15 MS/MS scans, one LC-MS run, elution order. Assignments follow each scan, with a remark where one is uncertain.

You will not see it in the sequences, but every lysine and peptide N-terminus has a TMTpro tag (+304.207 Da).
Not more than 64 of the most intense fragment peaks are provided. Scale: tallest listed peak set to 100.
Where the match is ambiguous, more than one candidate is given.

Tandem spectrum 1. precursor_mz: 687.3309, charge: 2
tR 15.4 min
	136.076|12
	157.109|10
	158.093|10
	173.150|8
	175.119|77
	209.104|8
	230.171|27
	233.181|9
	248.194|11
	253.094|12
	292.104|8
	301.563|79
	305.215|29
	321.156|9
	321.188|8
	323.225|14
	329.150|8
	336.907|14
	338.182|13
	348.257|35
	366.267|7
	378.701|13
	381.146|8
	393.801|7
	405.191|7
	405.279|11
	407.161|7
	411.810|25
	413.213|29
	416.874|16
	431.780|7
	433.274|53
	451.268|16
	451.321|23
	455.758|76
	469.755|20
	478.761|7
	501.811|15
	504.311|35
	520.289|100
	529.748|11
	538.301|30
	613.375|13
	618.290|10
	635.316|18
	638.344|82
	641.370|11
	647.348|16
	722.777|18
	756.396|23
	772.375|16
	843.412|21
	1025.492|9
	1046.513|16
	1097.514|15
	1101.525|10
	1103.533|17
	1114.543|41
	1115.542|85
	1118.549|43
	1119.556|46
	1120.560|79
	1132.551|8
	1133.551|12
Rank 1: QAHDS[+79.9663]LYR
Estimated probability: 0.99
Other candidates: none close
Peaks accounted for: y1 (175.119) | y2 (338.182) | y3 (451.268) | b1 (433.274) | b2 (504.311) | b3 (641.370) | b4 (756.396) | b4^2 (378.701) | y1-18 (157.109) | y1-17 (158.093) | y2-17 (321.156) | y4-98 (520.289) | y5-98 (635.316) | y6-98 (772.375) | y7-98 (843.412) | b5-98^2 (413.213) | b6-98^2 (469.755) | a1 (405.279) | a3 (613.375) | precursor-98^2 (638.344) | Y immonium (136.076) | whole tag (305.215)

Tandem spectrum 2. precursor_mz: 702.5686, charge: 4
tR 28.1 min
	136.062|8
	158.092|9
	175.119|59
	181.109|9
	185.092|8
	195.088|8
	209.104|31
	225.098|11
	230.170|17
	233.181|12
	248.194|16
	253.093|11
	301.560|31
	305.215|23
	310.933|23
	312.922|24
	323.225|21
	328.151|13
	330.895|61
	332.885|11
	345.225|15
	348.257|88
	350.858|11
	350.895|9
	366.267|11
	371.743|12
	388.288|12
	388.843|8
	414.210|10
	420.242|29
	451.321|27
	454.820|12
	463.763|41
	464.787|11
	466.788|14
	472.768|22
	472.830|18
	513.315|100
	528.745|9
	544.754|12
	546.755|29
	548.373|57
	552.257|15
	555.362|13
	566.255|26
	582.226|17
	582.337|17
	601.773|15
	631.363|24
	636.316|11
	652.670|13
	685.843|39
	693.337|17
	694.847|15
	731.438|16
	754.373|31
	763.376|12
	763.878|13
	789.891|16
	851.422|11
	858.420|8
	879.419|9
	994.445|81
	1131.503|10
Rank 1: DSEGWDHAHGGGTGDTSRS[+79.9663]PAGLR
Estimated probability: 0.90
Other candidates: none close
Peaks accounted for: y1 (175.119) | y3 (345.225) | y5 (513.315) | b1 (420.242) | b3 (636.316) | b4 (693.337) | b5 (879.419) | b6 (994.445) | b7 (1131.503) | b7^2 (566.255) | b8^2 (601.773) | y1-17 (158.092) | y6-98 (582.337) | y9-98^2 (463.763) | y15-98^2 (685.843) | y16-98^2 (754.373) | y17-98^2 (789.891) | y18-98^2 (858.420) | a5 (851.422) | whole tag (305.215)

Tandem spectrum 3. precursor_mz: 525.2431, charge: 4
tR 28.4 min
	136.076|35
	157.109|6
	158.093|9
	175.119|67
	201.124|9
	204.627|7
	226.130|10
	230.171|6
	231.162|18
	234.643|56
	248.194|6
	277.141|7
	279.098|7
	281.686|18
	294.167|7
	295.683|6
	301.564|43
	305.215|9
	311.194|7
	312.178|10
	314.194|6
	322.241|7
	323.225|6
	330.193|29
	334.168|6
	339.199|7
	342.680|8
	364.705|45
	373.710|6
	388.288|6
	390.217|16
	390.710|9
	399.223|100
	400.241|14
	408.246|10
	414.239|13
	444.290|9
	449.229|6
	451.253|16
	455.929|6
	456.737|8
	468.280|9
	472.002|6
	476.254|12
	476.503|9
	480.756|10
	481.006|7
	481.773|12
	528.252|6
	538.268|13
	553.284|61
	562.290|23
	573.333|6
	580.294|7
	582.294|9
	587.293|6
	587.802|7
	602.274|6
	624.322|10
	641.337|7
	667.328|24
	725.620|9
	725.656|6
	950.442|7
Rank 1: RES[+79.9663]S[+79.9663]VYDISEHRR
Estimated probability: 0.90
Other candidates: RES[+79.9663]SVY[+79.9663]DISEHRR [0.05]
Localization is not certain.
Peaks accounted for (first sequence): y1 (175.119) | y3 (468.280) | y3^2 (234.643) | y5^2 (342.680) | y6^2 (399.223) | y7^2 (456.737) | y8^2 (538.268) | y9^2 (587.802) | b1^2 (231.162) | b2^2 (295.683) | y1-18 (157.109) | y1-17 (158.093) | y2-17 (314.194) | y3-17 (451.253) | y3-17^2 (226.130) | y4-17 (580.294) | y5-17 (667.328) | y5-17^2 (334.168) | y6-18^2 (390.217) | y6-17^2 (390.710) | b2-17 (573.333) | b3-98^2 (330.193) | b7-98^2 (602.274) | internal-IS (201.124) | internal-YD (279.098) | internal-HR (294.167) | Y immonium (136.076) | whole tag (305.215)

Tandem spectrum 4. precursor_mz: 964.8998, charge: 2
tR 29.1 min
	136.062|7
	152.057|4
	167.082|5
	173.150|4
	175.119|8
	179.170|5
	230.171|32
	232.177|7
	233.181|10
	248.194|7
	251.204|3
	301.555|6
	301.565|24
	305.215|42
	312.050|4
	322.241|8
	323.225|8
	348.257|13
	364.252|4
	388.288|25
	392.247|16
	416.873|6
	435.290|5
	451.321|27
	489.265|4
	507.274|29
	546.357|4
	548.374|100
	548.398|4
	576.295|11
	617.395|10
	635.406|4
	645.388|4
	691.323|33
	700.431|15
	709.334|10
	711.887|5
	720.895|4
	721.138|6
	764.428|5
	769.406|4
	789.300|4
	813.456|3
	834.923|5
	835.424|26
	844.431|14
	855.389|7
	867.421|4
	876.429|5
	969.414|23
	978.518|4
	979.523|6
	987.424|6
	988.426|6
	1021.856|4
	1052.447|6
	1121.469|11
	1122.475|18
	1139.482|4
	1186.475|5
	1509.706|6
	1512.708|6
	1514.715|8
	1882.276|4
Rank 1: SDS[+79.9663]DYDM[+15.9949]S[+79.9663]PK
Estimated probability: 0.98
Other candidates: none close
Peaks accounted for: y1 (451.321) | y2 (548.374) | b1 (392.247) | b2 (507.274) | b4 (789.300) | y3-98 (617.395) | y4-98 (764.428) | b2-18 (489.265) | b3-98 (576.295) | b4-98 (691.323) | b6-98 (969.414) | a1 (364.252) | whole tag (305.215)

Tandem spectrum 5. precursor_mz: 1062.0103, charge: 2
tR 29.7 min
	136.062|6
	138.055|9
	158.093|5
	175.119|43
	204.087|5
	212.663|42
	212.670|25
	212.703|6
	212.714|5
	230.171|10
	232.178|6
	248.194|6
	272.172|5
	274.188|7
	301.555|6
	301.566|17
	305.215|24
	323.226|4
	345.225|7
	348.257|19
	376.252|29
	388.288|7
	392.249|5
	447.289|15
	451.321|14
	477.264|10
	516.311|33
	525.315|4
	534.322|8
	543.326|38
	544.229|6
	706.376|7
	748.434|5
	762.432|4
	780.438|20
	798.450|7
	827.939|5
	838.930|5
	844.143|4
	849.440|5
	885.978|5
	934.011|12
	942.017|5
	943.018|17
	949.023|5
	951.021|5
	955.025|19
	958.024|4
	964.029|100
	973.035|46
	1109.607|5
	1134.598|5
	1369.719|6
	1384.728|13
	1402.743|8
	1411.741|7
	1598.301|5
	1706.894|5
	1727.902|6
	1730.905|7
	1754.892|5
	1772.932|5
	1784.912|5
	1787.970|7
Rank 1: AAS[+79.9663]PYSQRPAS[+79.9663]PTAVR
Estimated probability: 0.85
Other candidates: AAS[+79.9663]PYS[+79.9663]QRPASPTAVR [0.05]
Localization is not certain.
Peaks accounted for (first sequence): y1 (175.119) | y2 (274.188) | y3 (345.225) | y5 (543.326) | b1 (376.252) | b2 (447.289) | y1-17 (158.093) | y5-18 (525.315) | y8-98 (780.438) | y13-98 (1411.741) | y13-98^2 (706.376) | b3-98 (516.311) | a1 (348.257) | whole tag (305.215)

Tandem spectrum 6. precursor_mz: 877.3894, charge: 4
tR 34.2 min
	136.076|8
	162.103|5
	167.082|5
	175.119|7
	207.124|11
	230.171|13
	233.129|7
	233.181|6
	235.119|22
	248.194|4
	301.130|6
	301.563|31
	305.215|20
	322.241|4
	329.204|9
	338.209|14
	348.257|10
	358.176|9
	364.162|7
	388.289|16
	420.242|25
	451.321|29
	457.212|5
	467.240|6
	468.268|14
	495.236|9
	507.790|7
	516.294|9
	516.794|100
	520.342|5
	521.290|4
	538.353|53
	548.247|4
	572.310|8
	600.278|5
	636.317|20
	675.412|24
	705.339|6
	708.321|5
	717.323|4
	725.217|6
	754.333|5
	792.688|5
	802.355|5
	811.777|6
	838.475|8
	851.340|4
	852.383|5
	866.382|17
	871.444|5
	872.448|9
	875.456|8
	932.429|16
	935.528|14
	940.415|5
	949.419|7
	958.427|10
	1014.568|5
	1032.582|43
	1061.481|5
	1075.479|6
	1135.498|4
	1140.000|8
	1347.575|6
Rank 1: DTDS[+79.9663]TGS[+79.9663]PDRDGMQPSPHEPPYHSK
Estimated probability: 0.35
Other candidates: DTDS[+79.9663]TGSPDRDGMQPS[+79.9663]PHEPPYHSK [0.20]; DTDSTGS[+79.9663]PDRDGMQPS[+79.9663]PHEPPYHSK [0.15]; DTDST[+79.9663]GS[+79.9663]PDRDGMQPSPHEPPYHSK [0.05]
Localization is not certain.
Peaks accounted for (first sequence): y1 (451.321) | y2 (538.353) | y3 (675.412) | y3^2 (338.209) | y4 (838.475) | y5 (935.528) | y5^2 (468.268) | y6 (1032.582) | y6^2 (516.794) | b1 (420.242) | b2 (521.290) | b3 (636.317) | y2-18 (520.342) | y3-18^2 (329.204) | y6-18 (1014.568) | y6-18^2 (507.790) | y7-18^2 (572.310) | b4-98 (705.339) | b13-98^2 (851.340) | internal-PH-28 (207.124) | internal-PH (235.119) | internal-YH (301.130) | internal-PPY (358.176) | internal-PHE (364.162) | internal-PPYH (495.236) | internal-PSPHE (548.247) | Y immonium (136.076) | whole tag (305.215)

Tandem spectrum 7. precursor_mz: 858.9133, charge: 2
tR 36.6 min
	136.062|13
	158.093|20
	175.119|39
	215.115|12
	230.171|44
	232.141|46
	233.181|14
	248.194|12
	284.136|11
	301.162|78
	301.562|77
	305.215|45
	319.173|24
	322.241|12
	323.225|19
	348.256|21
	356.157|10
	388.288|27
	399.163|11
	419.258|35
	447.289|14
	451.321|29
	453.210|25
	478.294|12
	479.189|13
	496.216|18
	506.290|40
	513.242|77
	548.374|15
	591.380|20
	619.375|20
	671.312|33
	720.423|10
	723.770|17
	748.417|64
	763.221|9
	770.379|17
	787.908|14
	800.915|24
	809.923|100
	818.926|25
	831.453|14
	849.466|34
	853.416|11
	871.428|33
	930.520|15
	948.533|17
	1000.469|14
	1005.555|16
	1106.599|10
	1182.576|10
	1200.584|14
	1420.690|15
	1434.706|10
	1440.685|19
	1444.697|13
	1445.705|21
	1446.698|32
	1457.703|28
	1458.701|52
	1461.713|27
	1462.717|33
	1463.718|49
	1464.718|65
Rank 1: NSLETVGTPDS[+79.9663]GR
Estimated probability: 0.99
Other candidates: none close
Peaks accounted for: y1 (175.119) | y2 (232.141) | b1 (419.258) | b2 (506.290) | b3 (619.375) | b4 (748.417) | b5 (849.466) | b6 (948.533) | b7 (1005.555) | b8 (1106.599) | y1-17 (158.093) | y2-17 (215.115) | y3-98 (301.162) | y5-98 (513.242) | y7-98 (671.312) | y8-98 (770.379) | y9-98 (871.428) | y10-98 (1000.469) | y12-98 (1200.584) | b5-18 (831.453) | b6-18 (930.520) | a2 (478.294) | a3 (591.380) | a4 (720.423) | precursor-98^2 (809.923) | whole tag (305.215)

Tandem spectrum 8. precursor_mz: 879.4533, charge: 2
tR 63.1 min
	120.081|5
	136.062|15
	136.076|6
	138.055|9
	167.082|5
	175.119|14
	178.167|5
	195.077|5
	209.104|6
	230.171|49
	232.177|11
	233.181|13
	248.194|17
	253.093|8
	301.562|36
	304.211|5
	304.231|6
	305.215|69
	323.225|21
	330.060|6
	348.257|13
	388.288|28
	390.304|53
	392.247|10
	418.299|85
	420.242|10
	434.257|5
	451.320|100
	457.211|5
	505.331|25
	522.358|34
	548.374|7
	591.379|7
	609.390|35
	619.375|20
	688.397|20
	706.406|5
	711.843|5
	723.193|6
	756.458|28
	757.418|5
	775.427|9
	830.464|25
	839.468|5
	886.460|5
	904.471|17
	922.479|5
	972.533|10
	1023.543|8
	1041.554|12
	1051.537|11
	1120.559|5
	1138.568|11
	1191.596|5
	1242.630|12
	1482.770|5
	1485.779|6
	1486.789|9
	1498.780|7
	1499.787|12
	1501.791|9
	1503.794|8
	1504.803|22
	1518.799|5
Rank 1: ISNS[+79.9663]SEFSAK
Estimated probability: 0.55
Other candidates: ISNSS[+79.9663]EFSAK [0.45]
Localization is not certain.
Peaks accounted for (first sequence): y1 (451.320) | y2 (522.358) | y3 (609.390) | y4 (756.458) | y6 (972.533) | b1 (418.299) | b2 (505.331) | b3 (619.375) | y7-98 (1041.554) | y9-98 (1242.630) | b4-98 (688.397) | b5-98 (775.427) | b6-98 (904.471) | b7-98 (1051.537) | b8-98 (1138.568) | a1 (390.304) | a3 (591.379) | precursor-98^2 (830.464) | F immonium (120.081) | whole tag (305.215)

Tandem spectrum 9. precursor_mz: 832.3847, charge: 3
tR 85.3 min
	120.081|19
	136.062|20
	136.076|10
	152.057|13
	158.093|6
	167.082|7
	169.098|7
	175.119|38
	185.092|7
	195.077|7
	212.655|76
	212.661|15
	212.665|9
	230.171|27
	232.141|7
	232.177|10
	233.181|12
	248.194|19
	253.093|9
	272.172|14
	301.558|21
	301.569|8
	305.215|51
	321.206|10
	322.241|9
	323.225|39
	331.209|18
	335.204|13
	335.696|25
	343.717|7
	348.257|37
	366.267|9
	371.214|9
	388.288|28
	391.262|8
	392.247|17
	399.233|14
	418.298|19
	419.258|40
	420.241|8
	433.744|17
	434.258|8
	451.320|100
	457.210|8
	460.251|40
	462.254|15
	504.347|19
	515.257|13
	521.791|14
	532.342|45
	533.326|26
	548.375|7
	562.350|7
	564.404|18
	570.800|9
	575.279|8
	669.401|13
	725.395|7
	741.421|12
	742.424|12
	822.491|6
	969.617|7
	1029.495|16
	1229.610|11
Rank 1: NLHQS[+79.9663]GFSLS[+79.9663]GTQVDEGVR
Estimated probability: 0.55
Other candidates: NLHQS[+79.9663]GFSLSGT[+79.9663]QVDEGVR [0.40]
Localization is not certain.
Peaks accounted for (first sequence): y1 (175.119) | y3 (331.209) | y4 (460.251) | y5 (575.279) | b1 (419.258) | b2 (532.342) | b3 (669.401) | b3^2 (335.204) | b4^2 (399.233) | y1-17 (158.093) | y10-98 (1029.495) | y10-98^2 (515.257) | y12-98 (1229.610) | b5-98^2 (433.744) | b6-98^2 (462.254) | a1 (391.262) | a2 (504.347) | F immonium (120.081) | whole tag (305.215)

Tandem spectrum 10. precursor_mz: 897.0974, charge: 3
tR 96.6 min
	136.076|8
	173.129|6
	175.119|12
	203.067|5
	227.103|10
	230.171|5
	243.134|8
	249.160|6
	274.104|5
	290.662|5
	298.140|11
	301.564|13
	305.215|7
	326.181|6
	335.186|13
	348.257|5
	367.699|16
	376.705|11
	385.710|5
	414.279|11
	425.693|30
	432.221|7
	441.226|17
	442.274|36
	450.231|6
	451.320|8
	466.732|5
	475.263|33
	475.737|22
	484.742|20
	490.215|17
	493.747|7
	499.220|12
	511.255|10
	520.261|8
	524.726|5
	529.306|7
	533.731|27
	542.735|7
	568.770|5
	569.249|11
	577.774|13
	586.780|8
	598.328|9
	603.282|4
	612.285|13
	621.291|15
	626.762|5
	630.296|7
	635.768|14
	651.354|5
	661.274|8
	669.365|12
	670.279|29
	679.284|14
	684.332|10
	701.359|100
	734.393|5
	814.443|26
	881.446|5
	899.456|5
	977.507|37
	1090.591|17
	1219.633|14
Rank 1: HSS[+79.9663]ATESADSIEIYIPEAQTR
Estimated probability: 0.95
Other candidates: none close
Peaks accounted for: y1 (175.119) | y4 (475.263) | y6 (701.359) | y7 (814.443) | y8 (977.507) | y9 (1090.591) | y10 (1219.633) | b1 (442.274) | b2 (529.306) | b6^2 (499.220) | b7^2 (542.735) | b9^2 (635.768) | b10^2 (679.284) | y6-17 (684.332) | b3-98 (598.328) | b4-98 (669.365) | b4-98^2 (335.186) | b5-98^2 (385.710) | b5-18^2 (425.693) | b6-98 (899.456) | b6-98^2 (450.231) | b6-18^2 (490.215) | b7-98^2 (493.747) | b7-18^2 (533.731) | b8-18^2 (569.249) | b9-98^2 (586.780) | b9-18^2 (626.762) | b10-98^2 (630.296) | b10-18^2 (670.279) | a1 (414.279) | internal-DS (203.067) | internal-PE (227.103) | internal-IE (243.134) | internal-SAD (274.104) | internal-PEA (298.140) | Y immonium (136.076) | whole tag (305.215)

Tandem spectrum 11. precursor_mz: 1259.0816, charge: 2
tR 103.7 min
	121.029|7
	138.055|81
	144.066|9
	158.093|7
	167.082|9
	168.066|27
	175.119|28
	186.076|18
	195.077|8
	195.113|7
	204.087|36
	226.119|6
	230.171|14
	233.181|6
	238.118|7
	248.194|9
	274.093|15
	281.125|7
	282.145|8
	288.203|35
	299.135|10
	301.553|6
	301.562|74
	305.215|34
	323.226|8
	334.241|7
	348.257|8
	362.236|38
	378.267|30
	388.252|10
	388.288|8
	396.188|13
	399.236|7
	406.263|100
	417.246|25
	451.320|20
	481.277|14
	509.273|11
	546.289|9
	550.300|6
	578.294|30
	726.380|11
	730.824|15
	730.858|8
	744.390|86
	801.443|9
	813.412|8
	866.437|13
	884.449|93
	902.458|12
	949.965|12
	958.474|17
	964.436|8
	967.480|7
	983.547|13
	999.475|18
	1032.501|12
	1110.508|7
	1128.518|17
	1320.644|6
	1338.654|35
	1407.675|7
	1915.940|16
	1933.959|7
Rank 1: TPPSNLS[+79.9663]PIEDAS[+79.9663]PTEELR
Estimated probability: 0.98
Other candidates: none close
Peaks accounted for: y1 (175.119) | y2 (288.203) | y3 (417.246) | y4 (546.289) | y6 (744.390) | b1 (406.263) | b5 (801.443) | y1-17 (158.093) | y3-18 (399.236) | y6-18 (726.380) | y7-98 (813.412) | y8-98 (884.449) | y9-98 (999.475) | y10-98 (1128.518) | y12-98 (1338.654) | b7-98 (983.547) | a1 (378.267) | internal-PP (195.113) | internal-PSN-18 (281.125) | internal-PPS (282.145) | internal-PSN (299.135) | internal-PPSN (396.188) | internal-PPSNL (509.273) | whole tag (305.215)

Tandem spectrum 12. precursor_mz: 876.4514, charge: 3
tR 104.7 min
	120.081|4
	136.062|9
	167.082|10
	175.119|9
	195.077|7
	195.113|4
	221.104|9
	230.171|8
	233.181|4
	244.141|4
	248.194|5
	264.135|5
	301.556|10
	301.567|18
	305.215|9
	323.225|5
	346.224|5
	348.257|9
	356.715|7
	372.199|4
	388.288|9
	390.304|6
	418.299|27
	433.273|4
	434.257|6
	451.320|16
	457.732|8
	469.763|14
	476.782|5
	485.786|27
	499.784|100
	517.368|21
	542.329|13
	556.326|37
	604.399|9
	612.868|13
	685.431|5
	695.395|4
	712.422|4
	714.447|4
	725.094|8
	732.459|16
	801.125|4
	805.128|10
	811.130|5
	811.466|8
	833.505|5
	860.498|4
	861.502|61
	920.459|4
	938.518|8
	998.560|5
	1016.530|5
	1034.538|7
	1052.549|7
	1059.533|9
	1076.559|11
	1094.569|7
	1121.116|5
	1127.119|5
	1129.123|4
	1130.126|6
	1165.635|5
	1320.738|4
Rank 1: LVSQEHLLLSS[+79.9663]PEALRQS[+79.9663]R
Estimated probability: 0.90
Other candidates: LVSQEHLLLS[+79.9663]SPEALRQS[+79.9663]R [0.10]
Localization is not certain.
Peaks accounted for (first sequence): y1 (175.119) | b1 (418.299) | b2 (517.368) | b3 (604.399) | b4 (732.459) | b5 (861.502) | b6 (998.560) | b6^2 (499.784) | b7^2 (556.326) | b8^2 (612.868) | y2-98 (244.141) | y3-98 (372.199) | y6-98 (712.422) | y6-98^2 (356.715) | y8-98 (938.518) | y8-98^2 (469.763) | b4-18 (714.447) | a1 (390.304) | a5 (833.505) | whole tag (305.215)

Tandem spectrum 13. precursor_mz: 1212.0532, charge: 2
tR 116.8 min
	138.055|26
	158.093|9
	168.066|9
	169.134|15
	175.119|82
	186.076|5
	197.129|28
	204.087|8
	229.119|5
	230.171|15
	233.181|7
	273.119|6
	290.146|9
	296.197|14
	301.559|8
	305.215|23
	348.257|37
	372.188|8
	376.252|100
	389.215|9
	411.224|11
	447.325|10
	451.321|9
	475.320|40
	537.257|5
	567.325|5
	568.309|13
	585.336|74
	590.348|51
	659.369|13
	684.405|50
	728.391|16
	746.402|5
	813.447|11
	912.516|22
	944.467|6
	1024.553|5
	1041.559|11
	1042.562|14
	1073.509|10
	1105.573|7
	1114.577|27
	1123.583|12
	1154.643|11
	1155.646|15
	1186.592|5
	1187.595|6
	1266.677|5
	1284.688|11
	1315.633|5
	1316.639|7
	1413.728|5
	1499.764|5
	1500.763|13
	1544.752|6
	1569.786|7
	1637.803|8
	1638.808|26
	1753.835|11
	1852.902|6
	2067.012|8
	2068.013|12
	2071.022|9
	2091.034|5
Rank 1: AVDS[+79.9663]S[+79.9663]SEEIEVEVPVVDR
Estimated probability: 0.40
Other candidates: AVDS[+79.9663]SS[+79.9663]EEIEVEVPVVDR [0.35]; AVDSS[+79.9663]S[+79.9663]EEIEVEVPVVDR [0.25]
Localization is not certain.
Peaks accounted for (first sequence): y1 (175.119) | y2 (290.146) | y3 (389.215) | y5 (585.336) | y6 (684.405) | y7 (813.447) | y8 (912.516) | y9 (1041.559) | y10 (1154.643) | y13 (1499.764) | b1 (376.252) | b2 (475.320) | b3 (590.348) | y1-17 (158.093) | y2-17 (273.119) | y3-17 (372.188) | y5-18 (567.325) | y5-17 (568.309) | b4-98 (659.369) | a1 (348.257) | a2 (447.325) | internal-VP-28 (169.134) | internal-VP (197.129) | internal-EV (229.119) | internal-VPV (296.197) | internal-PVVD (411.224) | whole tag (305.215) | y9 M+1 (1042.562) | y10 M+1 (1155.646)

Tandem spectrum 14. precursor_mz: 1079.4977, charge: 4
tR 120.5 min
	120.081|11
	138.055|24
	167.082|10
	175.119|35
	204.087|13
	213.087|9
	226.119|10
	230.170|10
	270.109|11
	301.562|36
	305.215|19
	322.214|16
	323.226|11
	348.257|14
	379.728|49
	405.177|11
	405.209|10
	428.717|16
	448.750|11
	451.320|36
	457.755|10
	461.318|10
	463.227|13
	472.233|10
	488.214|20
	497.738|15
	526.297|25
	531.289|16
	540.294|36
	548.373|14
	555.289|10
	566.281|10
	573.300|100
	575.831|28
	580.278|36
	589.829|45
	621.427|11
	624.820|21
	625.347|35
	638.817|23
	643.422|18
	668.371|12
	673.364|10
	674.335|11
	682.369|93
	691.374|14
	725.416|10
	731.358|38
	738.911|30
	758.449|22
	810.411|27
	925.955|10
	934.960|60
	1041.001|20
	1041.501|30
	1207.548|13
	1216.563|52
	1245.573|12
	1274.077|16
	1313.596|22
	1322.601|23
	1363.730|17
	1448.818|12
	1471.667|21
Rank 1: RLS[+79.9663]DSSFVANLPNGYMPDLQRPESSSSSPAS[+79.9663]PATER
Estimated probability: 0.98
Other candidates: none close
Peaks accounted for: y1 (175.119) | y3 (405.209) | y5 (573.300) | b1 (461.318) | b4^2 (428.717) | b5^2 (472.233) | b8^2 (638.817) | b9^2 (674.335) | b10^2 (731.358) | y5-18 (555.289) | y8-98 (810.411) | y13-98 (1245.573) | y15-98 (1471.667) | y18-98^2 (934.960) | y20-98^2 (1041.001) | y23-98^2 (1216.563) | b3-98 (643.422) | b3-98^2 (322.214) | b4-98 (758.449) | b4-98^2 (379.728) | b5-18^2 (463.227) | b7-98^2 (540.294) | b7-18^2 (580.278) | b8-98^2 (589.829) | b9-98^2 (625.347) | b10-98 (1363.730) | b10-98^2 (682.369) | b11-98^2 (738.911) | internal-PD (213.087) | F immonium (120.081) | whole tag (305.215) | y20-98^2 M+1 (1041.501)

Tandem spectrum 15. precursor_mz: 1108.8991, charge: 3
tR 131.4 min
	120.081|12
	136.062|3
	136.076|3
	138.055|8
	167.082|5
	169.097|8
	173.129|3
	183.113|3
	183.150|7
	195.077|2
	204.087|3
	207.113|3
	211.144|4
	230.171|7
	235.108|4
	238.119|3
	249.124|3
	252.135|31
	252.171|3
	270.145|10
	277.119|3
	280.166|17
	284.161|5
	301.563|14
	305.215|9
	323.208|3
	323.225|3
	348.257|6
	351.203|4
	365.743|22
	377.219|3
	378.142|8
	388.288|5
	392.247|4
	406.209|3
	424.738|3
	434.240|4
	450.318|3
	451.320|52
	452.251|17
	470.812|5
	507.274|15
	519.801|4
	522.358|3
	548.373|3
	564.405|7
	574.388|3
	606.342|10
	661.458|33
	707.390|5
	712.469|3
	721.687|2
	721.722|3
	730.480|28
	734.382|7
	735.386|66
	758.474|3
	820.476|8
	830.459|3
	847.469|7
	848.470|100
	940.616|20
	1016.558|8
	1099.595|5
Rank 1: SDVEIPATVTAFSFEDDSAPLS[+79.9663]PLK
Estimated probability: 0.90
Other candidates: none close
Peaks accounted for: y1 (451.320) | y2 (564.405) | y3 (661.458) | y6^2 (519.801) | b1 (392.247) | b2 (507.274) | b3 (606.342) | b4 (735.386) | b5 (848.470) | b7 (1016.558) | y4-98 (730.480) | y4-98^2 (365.743) | y6-98 (940.616) | y6-98^2 (470.812) | b5-18 (830.459) | b8-18 (1099.595) | a4 (707.390) | a5 (820.476) | internal-PA (169.097) | internal-IP-28 (183.150) | internal-FS-28 (207.113) | internal-IP (211.144) | internal-FS (235.108) | internal-FE-28 (249.124) | internal-PAT-18 (252.135) | internal-PAT (270.145) | internal-FE (277.119) | internal-PLS[+79.9663] (378.142) | F immonium (120.081) | whole tag (305.215)

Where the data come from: The sample under study is from Mus musculus. Sample details: material: brain. Proteolytic enzyme: trypsin. Data were collected with HCD fragmentation on Q Exactive HF.